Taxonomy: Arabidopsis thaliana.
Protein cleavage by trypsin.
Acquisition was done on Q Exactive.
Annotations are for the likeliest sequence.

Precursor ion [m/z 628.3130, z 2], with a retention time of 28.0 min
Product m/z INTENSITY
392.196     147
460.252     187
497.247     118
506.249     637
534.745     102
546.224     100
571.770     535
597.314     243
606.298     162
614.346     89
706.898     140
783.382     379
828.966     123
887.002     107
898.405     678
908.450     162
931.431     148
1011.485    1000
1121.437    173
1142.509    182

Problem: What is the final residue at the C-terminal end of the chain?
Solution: Arginine, R.

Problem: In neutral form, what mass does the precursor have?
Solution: Taking the proton mass 1.00728 off the m/z and then multiplying by 2 gives 1254.611 Da.

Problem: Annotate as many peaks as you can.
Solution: y7^2+ at 392.196, y4 at 460.252, y9-18^2+ at 497.247, y9^2+ at 506.249, y10^2+ at 571.770, y5 at 597.314, y7 at 783.382, y8 at 898.405, y9 at 1011.485, y10 at 1142.509

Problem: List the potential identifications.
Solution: {"IMLDGEHGIDR": "99%"}